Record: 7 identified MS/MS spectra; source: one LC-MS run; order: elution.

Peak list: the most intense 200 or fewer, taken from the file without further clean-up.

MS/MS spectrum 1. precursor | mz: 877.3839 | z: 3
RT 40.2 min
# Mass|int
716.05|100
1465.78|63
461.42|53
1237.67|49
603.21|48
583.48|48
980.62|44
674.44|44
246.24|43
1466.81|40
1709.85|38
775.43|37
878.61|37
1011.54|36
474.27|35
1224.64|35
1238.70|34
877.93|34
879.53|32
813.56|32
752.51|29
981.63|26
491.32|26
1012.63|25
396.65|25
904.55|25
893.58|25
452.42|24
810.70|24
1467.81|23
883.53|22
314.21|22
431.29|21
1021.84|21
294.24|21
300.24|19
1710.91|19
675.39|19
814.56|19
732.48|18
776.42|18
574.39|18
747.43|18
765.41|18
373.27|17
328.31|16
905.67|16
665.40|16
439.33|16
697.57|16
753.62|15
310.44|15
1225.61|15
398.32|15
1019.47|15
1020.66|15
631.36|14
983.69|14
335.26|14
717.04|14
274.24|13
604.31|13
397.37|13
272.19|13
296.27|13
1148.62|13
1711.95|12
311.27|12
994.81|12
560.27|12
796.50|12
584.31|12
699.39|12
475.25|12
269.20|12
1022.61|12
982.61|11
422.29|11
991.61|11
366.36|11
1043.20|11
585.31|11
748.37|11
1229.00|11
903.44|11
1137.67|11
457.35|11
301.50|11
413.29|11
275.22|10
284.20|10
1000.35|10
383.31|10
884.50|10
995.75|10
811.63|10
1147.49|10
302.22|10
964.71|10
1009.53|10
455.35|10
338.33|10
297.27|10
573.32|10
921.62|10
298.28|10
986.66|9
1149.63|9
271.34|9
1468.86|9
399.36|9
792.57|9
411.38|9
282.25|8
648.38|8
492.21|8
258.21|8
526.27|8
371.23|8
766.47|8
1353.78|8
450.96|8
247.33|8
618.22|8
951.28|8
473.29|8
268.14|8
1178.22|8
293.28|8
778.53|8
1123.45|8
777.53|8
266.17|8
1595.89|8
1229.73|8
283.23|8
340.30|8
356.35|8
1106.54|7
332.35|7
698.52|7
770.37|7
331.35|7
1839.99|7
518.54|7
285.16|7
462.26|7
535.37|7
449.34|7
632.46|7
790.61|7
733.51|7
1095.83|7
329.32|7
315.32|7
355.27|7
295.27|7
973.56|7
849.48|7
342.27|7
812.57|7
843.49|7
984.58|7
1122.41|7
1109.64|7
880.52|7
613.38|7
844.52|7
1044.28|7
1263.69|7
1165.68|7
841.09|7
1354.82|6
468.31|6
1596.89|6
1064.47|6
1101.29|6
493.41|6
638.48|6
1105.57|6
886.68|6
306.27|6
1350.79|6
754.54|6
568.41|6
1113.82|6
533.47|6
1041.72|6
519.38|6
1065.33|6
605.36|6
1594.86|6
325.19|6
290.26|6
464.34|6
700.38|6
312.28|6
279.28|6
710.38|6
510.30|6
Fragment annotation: y2 +RR (331.35); y3 +C(+57.02) (491.32); y3^2 (246.24); y6 +TAE (792.57); y7 +E (921.62); y7^2 (461.42); y9 +ED (1165.68); y11^2 +LD (697.57); y13^2 +PE (810.70); y18^3 (716.05); b4 (371.23); b6 +DS (573.32); b9 +PGR (883.53); b10 +Q (1011.54); b12 +PE (1237.67); b13 +L (1350.79); b14 +D (1465.78); b15 +E (1594.86); b16 +D (1709.85); y3-H2O (473.29); y5-NH3 (674.44); y6-NH3 (775.43); b5-H2O (468.31); a8 (699.39); y14^3 or y9^2 (583.48); y3 iso1 (492.21); y5-NH3 iso1 (675.39); y6-NH3 iso1 (776.42); b9 iso1 (884.50); b10 iso1 (1012.63); b12 iso1 (1238.70); b14 iso1 (1466.81); b15 iso1 (1595.89); b16 iso1 (1710.91)
ID: (+42.01)-AGAEDSPGRQPELDEDETAEC(+57.02)RR (high)

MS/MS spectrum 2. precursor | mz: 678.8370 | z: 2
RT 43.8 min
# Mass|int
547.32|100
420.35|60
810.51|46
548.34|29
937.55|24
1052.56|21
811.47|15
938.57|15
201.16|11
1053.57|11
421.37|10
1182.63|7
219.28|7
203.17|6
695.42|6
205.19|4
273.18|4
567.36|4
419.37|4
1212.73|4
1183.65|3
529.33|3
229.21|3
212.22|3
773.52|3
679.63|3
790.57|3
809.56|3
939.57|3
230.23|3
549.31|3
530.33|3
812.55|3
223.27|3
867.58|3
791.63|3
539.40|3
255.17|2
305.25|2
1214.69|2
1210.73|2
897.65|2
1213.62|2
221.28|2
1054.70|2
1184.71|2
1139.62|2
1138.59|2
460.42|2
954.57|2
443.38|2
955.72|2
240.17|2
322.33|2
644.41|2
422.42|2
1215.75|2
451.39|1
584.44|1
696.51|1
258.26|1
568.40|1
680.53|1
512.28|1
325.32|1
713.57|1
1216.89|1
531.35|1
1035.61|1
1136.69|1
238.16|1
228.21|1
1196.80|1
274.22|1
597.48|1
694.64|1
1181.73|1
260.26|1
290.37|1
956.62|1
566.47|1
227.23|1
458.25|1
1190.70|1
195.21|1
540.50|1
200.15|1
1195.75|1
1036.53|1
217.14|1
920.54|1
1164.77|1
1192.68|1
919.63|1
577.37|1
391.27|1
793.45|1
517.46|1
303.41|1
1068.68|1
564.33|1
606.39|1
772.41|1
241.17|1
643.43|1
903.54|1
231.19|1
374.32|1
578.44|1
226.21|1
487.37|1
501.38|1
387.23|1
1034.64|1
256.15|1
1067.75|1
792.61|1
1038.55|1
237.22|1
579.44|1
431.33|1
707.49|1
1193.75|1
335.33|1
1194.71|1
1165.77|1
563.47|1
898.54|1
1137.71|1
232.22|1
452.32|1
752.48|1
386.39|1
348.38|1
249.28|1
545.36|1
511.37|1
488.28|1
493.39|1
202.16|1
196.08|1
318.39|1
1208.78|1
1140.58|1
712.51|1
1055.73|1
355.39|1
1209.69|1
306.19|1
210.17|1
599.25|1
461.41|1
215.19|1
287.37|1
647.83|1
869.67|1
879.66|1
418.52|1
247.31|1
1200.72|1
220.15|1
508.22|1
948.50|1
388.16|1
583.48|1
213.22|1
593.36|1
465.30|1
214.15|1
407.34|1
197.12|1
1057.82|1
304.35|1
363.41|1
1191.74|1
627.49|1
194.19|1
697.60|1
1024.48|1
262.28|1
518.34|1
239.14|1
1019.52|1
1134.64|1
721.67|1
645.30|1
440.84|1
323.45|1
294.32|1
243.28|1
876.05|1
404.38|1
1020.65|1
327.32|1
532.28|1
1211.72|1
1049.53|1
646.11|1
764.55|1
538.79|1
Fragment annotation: y5 (547.32); y7 +QD (790.57); y8 +F (937.55); b1 +(+304.21)-D (420.35); b2 +F (567.36); b3 +Q (695.42); b4 +D (810.51); b8 (1182.63); y2-NH3 (273.18); y5-H2O (529.33); a2 (539.40); b1 iso1 (421.37); y5 iso1 (548.34); b2 iso1 (568.40); b3 iso1 (696.51); b4 iso1 (811.47); y8 iso1 (938.57); b8 iso1 (1183.65)
ID: (+304.21)-DFQDSGLDR (high)

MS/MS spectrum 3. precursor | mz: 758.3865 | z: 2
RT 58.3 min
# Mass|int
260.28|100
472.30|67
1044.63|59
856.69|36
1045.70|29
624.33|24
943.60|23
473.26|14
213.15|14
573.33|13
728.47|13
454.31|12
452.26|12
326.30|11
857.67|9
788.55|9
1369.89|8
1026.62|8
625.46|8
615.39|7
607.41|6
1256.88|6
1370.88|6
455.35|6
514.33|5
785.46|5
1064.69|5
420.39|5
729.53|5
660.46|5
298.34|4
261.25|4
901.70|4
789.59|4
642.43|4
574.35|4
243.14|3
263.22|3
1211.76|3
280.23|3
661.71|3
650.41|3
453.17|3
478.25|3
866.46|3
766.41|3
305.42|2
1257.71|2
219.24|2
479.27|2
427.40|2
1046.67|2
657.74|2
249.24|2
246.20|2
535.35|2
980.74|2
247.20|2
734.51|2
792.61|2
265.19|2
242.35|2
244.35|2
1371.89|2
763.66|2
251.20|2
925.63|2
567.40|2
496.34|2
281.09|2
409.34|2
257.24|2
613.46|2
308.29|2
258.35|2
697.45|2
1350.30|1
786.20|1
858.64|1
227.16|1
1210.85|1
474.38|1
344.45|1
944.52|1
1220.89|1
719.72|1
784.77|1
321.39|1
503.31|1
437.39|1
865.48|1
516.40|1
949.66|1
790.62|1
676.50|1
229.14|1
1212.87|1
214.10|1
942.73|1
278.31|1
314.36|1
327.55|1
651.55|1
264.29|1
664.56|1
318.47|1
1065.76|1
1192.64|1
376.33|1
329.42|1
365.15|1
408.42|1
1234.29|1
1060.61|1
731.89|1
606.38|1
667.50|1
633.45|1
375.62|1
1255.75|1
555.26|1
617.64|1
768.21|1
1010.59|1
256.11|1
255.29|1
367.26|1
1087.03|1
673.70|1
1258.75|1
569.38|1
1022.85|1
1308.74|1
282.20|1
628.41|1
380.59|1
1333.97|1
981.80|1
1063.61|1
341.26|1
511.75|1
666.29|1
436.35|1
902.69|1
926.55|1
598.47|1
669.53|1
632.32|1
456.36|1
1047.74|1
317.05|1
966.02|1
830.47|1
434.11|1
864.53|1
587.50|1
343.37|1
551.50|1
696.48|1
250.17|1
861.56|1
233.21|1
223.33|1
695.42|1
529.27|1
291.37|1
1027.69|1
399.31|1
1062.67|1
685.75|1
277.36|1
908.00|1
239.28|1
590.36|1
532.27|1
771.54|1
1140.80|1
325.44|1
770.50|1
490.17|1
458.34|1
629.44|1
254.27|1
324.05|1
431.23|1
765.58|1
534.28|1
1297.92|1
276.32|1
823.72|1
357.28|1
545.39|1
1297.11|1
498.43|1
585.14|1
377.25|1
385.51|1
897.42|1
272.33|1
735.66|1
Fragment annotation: y2 +LQ (260.28); y4 +PD (472.30); y5 +T (573.33); y6 +S (660.46); y8 +GA (788.55); y9 +L (901.70); y10 +Y (1064.69); b1 +(+304.21)-M(+15.99) (452.26); b2 +Y (615.39); b3 +L (728.47); b4 +G (785.46); b5 +A (856.69); b6 +S (943.60); b7 +T (1044.63); b10 +PDL (1369.89); y2-NH3 (243.14); y4-H2O (454.31); y6-H2O (642.43); b7-H2O (1026.62); b1 iso1 (453.17); y4 iso1 (473.26); y5 iso1 (574.35); b3 iso1 (729.53); y8 iso1 (789.59); b5 iso1 (857.67); y9 iso1 (902.69); b6 iso1 (944.52); b7-H2O iso1 (1027.69); b7 iso1 (1045.70); y10 iso1 (1065.76); b10 iso1 (1370.88)
ID: (+304.21)-M(+15.99)YLGASTPDLQ (high)

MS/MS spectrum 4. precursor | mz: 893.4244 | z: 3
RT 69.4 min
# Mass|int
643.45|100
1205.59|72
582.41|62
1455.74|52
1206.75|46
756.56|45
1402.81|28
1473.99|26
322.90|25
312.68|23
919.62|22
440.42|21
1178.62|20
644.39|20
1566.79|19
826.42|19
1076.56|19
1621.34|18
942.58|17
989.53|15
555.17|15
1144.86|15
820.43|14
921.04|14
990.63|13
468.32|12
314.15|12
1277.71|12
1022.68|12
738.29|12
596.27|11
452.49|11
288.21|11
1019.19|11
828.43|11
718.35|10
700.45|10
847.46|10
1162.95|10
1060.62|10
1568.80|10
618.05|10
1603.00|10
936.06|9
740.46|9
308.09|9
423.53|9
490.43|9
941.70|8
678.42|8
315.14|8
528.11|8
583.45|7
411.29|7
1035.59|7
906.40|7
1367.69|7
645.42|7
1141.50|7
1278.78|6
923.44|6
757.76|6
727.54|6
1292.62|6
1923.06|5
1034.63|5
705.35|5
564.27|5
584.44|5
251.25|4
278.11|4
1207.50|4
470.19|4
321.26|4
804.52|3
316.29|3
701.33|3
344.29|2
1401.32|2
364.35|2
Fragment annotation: y2 +LR (288.21); y5 +PEE (643.45); y6 +L (756.56); y7 +Y (919.62); y8 +D (1034.63); y10 +DQ (1277.71); b1 +(+304.21)-Y (468.32); b2 +N (582.41); b4 +PM(+15.99) (826.42); b5 +Y (989.53); b6 +S (1076.56); b7 +E (1205.59); b13 (1923.06); a1 (440.42); b2 iso1 (583.45); y5 iso1 (644.39); y6 iso1 (757.76); b7 iso1 (1206.75); y10 iso1 (1278.78)
ID: (+304.21)-YNPM(+15.99)YSEPVDQDYLPEELR (high)

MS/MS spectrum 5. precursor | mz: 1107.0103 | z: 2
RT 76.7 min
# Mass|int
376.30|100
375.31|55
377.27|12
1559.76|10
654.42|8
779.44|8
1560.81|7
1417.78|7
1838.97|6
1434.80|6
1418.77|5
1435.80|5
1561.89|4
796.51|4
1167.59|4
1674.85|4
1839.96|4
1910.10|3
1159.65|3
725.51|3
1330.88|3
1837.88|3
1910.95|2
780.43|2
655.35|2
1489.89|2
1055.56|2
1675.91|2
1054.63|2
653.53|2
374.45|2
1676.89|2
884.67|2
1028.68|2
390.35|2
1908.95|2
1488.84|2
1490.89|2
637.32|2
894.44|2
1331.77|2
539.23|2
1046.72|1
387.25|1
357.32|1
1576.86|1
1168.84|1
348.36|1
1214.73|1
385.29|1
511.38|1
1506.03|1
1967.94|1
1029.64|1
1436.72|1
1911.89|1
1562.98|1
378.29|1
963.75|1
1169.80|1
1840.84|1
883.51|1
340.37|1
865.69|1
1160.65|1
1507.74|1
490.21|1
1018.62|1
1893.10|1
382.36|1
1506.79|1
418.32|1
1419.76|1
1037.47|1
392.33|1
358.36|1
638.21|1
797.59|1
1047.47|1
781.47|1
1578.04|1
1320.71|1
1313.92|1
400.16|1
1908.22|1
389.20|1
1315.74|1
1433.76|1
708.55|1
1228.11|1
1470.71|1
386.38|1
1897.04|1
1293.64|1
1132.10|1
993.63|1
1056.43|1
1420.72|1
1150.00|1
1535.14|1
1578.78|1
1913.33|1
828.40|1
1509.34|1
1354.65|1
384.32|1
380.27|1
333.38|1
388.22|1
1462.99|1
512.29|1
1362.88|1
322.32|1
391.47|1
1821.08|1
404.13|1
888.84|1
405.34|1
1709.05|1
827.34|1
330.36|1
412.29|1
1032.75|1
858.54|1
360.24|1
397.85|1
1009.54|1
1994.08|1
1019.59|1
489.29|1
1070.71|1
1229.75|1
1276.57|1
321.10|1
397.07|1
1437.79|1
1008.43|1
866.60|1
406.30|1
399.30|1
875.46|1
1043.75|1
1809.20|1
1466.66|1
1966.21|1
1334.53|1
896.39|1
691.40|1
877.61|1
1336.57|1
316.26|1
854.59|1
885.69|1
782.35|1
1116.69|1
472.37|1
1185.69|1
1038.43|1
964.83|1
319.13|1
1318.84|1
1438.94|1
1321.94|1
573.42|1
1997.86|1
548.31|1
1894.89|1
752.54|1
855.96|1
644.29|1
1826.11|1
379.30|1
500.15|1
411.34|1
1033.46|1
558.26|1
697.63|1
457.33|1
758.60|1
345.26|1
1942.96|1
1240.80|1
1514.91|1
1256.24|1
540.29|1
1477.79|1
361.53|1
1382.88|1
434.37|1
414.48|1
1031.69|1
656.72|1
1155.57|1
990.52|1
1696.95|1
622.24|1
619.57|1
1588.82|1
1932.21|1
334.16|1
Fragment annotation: y3 +EAR (375.31); y7 (779.44); y9 +C(+57.02)D (1054.63); y10 +L (1167.59); y12 +SY (1417.78); y14 +AA (1559.76); y15 +D (1674.85); y16 +Y (1837.88); b1 +(+304.21)-A (376.30); b3 +YD (654.42); b4 +A (725.51); b5 +A (796.51); b8 +SYL (1159.65); b10 +C(+57.02)D (1434.80); b14 (1838.97); b1 iso1 (377.27); b3 iso1 (655.35); b5 iso1 (797.59); b8 iso1 (1160.65); y12 iso1 (1418.77); b10 iso1 (1435.80); y14 iso1 (1560.81); y15 iso1 (1675.91); b14 iso1 (1839.96)
ID: (+304.21)-AYDAASYLC(+57.02)DAAFDEAR (high)

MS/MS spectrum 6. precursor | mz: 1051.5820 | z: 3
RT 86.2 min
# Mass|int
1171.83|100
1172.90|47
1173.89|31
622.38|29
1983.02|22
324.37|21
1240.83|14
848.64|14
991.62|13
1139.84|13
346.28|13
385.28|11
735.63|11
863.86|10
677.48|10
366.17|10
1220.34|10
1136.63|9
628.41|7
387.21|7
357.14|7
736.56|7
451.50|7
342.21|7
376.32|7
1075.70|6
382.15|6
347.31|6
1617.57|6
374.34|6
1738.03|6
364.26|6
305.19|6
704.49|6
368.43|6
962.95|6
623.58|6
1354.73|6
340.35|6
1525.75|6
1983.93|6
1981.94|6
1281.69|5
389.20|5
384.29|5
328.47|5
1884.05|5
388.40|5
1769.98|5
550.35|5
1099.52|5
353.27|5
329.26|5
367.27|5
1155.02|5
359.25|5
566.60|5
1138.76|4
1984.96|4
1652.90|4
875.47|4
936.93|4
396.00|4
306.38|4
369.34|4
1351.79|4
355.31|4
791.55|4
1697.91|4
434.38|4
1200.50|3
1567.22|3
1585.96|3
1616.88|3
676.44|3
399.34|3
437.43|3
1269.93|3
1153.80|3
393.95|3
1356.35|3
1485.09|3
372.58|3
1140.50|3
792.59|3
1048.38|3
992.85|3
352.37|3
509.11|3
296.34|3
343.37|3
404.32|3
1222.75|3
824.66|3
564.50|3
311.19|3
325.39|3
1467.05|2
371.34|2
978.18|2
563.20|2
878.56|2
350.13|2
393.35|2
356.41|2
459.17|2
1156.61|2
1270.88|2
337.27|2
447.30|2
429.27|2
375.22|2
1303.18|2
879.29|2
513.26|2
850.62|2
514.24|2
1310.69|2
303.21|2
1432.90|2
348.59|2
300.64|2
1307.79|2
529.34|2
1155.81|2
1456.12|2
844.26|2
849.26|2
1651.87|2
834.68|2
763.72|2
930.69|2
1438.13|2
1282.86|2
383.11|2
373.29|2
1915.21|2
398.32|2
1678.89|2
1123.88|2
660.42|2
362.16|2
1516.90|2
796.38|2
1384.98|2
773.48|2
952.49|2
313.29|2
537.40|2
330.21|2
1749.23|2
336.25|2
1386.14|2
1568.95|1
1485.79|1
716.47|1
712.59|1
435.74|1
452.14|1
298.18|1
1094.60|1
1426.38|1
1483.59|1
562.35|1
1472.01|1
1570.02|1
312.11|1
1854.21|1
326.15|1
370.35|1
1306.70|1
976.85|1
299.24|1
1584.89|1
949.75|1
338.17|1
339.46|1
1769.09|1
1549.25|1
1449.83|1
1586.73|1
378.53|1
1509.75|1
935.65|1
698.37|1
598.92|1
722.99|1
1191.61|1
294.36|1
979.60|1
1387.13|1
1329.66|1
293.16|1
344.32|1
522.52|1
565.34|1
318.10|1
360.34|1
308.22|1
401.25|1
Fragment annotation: y1 +K(+304.21) (451.50); y3 +GN (622.38); y4 +L (735.63); y5 +I (848.64); y8 +PIL (1171.83); b3 +(+304.21)-EEL (676.44); b4 +D (791.55); b5 +S (878.56); b6 +L (991.62); b9 +M(+15.99)TD (1354.73); b12 +ETI (1697.91); b15 +ANV (1981.94); y3 iso1 (623.58); y8 iso1 (1172.90)
ID: (+304.21)-EELDSLM(+15.99)TDETIANVPILILGNK(+304.21) (high)

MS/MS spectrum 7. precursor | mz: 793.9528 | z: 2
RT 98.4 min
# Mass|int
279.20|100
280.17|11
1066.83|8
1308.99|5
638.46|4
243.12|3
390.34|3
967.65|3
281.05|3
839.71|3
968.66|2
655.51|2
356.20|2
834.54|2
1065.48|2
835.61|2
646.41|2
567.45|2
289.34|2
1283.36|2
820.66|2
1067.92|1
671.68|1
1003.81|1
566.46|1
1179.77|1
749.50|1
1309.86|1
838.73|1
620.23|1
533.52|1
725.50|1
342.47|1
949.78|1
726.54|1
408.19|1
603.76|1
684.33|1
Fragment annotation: y2 +LF (279.20); b3 +(+304.21)-GLY (638.46); b6 +SIE (967.65); b7 +V (1066.83); b9 +LE (1308.99); y3-H2O (390.34); b6 iso1 (968.66); b7 iso1 (1067.92); b9 iso1 (1309.86)
ID: (+304.21)-GLYSIEVLELF (high)

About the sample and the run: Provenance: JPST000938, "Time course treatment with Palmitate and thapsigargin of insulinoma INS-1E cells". Sample: Rattus rattus. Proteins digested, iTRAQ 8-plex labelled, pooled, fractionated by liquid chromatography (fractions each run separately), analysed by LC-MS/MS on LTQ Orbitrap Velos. Experimental condition: material: INS-1E insulinoma cells; strain: INS-1E. Proteins were cut into peptides with trypsin. Instrument: LTQ Orbitrap Velos (fragmentation by CID). Fragments were measured at unit resolution, so match them within 0.5 m/z.